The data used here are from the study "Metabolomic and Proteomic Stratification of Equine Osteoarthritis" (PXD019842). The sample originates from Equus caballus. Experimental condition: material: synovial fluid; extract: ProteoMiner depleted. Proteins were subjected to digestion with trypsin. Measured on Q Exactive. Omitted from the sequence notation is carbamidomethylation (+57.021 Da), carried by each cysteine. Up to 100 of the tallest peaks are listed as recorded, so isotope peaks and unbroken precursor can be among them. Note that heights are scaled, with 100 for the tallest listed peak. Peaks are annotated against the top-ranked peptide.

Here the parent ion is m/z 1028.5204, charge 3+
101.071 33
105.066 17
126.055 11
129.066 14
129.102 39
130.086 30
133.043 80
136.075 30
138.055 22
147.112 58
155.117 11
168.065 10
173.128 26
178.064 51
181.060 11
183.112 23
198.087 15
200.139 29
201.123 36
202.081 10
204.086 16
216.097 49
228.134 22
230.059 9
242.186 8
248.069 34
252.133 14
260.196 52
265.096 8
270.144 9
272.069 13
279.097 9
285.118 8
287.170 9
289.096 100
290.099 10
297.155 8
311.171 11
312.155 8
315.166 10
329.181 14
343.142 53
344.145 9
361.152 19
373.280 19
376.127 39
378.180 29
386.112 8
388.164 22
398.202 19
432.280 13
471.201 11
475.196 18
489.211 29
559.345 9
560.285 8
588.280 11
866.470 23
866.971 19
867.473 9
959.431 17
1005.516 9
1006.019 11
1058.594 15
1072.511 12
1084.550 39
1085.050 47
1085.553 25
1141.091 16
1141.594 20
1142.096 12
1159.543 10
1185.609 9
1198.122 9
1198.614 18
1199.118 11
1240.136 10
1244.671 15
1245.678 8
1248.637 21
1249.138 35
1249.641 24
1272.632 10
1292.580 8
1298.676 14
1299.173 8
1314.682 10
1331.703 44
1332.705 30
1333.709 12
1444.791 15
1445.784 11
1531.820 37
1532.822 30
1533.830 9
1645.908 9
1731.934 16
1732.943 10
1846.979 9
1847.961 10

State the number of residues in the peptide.
27 residues long.

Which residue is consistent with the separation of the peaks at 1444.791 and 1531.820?
The step is 87.029; serine (S) has residue mass 87.032 and matches it.

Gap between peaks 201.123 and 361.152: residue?
The spacing of 160.029 matches cysteine (C) with carbamidomethylation, whose residue mass is 160.031.

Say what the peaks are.
y1 +K = 147.112, y2 +L = 260.196, y3 +I = 373.280, y5 +GE = 559.345, y9 = 1058.594, y10 +W = 1244.671, y11 +S = 1331.703, y12 +I = 1444.791, y13 +S = 1531.820, y15 +SL = 1731.934, y15 2+ = 866.470, y17 2+ +YD = 1005.516, y19 2+ +GT = 1084.550, y20 2+ +L = 1141.091, y21 2+ +N = 1198.122, y22 2+ +T = 1248.637, b2 +LS = 201.123, b3 +C = 361.152, b4 +Q = 489.211, b5 +V = 588.280, y1-H2O = 129.102, y1-NH3 = 130.086, y2-H2O = 242.186, y11-NH3 = 1314.682, b2-H2O = 183.112, b3-H2O = 343.142, b4-H2O = 471.201, a2 = 173.128, a5 = 560.285, int. TN-H2O = 198.087, int. QV-CO = 200.139, int. TN = 216.097, int. QV = 228.134, int. SC-H2O = 230.059, int. SC = 248.069, int. YD = 279.097, int. CQ = 289.096, int. VTN-H2O = 297.155, int. QVT-H2O = 311.171, int. VTN = 315.166, int. QVT = 329.181, int. SCQ = 376.127, int. CQV = 388.164, int. SCQV = 475.196, imm Q = 101.071, imm C(cam) = 133.043, imm Y = 136.075, int. CQ isotope = 290.099, b3-H2O isotope = 344.145, y15 2+ isotope = 866.971, y15 2+ 2nd isotope = 867.473, y17 2+ isotope = 1006.019, y19 2+ isotope = 1085.050, y19 2+ 2nd isotope = 1085.553, y20 2+ isotope = 1141.594, y20 2+ 2nd isotope = 1142.096, y21 2+ isotope = 1198.614, y21 2+ 2nd isotope = 1199.118, y10 isotope = 1245.678, y22 2+ isotope = 1249.138, y22 2+ 2nd isotope = 1249.641, y11 isotope = 1332.705, y11 2nd isotope = 1333.709, y12 isotope = 1445.784, y13 isotope = 1532.822, y13 2nd isotope = 1533.830, y15 isotope = 1732.943

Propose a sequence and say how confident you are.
{"LSCQVTNLGTYDSLSISWTRQNGEILK": "99%"}

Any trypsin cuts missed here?
After R20; 1 in total.

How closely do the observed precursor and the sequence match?
A theoretical m/z of 1028.5204 puts the error at 0.0 ppm.

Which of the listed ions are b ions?
b2, b3, b4 and b5.